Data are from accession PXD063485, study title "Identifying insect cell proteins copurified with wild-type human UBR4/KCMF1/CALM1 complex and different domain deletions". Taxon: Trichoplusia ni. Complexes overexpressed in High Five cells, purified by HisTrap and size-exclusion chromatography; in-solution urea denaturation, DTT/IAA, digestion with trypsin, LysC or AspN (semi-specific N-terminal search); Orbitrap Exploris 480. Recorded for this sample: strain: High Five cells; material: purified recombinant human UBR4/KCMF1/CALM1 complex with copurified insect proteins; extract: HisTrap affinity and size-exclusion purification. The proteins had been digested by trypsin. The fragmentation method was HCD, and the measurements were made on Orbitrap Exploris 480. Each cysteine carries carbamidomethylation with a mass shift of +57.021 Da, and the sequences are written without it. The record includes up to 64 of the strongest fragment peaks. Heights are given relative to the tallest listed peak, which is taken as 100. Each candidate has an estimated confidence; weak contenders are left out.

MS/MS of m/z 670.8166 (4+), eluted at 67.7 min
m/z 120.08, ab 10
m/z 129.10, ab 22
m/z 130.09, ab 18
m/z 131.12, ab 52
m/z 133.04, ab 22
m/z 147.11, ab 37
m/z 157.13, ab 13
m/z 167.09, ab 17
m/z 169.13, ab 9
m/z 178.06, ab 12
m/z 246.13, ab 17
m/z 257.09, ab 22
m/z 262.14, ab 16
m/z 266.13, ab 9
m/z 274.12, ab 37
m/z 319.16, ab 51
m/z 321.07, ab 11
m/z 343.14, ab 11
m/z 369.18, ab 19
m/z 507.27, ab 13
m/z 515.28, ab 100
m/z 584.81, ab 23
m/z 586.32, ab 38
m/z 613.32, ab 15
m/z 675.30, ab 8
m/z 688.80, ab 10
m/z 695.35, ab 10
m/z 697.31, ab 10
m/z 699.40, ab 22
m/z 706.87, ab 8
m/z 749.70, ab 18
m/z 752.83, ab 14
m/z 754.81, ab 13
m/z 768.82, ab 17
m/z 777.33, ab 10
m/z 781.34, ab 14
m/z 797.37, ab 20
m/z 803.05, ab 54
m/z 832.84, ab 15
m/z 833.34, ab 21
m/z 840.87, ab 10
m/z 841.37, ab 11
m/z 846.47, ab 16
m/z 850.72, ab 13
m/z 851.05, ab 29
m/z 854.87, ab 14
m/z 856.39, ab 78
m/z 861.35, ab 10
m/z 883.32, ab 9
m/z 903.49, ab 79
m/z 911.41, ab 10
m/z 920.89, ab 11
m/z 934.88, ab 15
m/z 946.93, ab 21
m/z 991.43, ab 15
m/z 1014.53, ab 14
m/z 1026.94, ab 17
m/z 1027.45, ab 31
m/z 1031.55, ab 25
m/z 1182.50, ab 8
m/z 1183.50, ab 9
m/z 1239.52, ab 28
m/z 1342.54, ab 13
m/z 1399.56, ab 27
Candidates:
* ICCYCQRDISVGHQGFLAPVGDK (high, 99%)
Modified residues: only the fixed ones | Calculated monoisotopic mass: 2679.2356 Da | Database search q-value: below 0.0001 | From protein: Zinc finger MYM-type protein 3 isoform X1 (LOC113499467, A0A7E5W553) | Protein positions: 801-823
Ions assigned: 120.08 is imm F; 129.10 is y1-H2O; 130.09 is y1-NH3; 133.04 is imm C(cam); 147.11 is y1; 246.13 is a2; 262.14 is y2; 266.13 is internal-HQ; 274.12 is b2; 319.16 is y3; 321.07 is internal-CC; 369.18 is internal-PVGD; 507.27 is y10-H2O²⁺; 515.28 is y5; 584.81 is y11²⁺; 586.32 is y6; 613.32 is y12²⁺; 695.35 is y19³⁺; 699.40 is y7; 749.70 is y20³⁺; 803.05 is y21³⁺; 846.47 is y8; 856.39 is y22³⁺; 903.49 is y9; 991.43 is b16²⁺; 1014.53 is y10-NH3; 1031.55 is y10